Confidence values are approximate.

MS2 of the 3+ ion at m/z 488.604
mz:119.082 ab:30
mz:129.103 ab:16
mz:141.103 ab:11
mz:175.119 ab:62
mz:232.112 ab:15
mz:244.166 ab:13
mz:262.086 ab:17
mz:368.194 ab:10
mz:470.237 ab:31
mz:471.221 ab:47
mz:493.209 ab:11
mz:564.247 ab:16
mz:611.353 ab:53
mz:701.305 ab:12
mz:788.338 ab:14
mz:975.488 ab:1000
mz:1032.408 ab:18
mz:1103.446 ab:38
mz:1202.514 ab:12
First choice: APAK(+57.02)AQASAPAQAPK (confidence 20%) / (+57.02)-APAKAQASAPAQAPK (confidence 15%) / something else (confidence 65%)
Ions assigned (best match): 611.353 = y6 | 129.103 = y1-H2O | 244.166 = y2 | 141.103 = a2

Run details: The sample originates from Mus musculus. Digest: trypsin. The mass spectrometer used for acquisition was Q Exactive HF. Peaks come from MaxQuant's processed lists, in which most multiply charged fragments are given as 1+.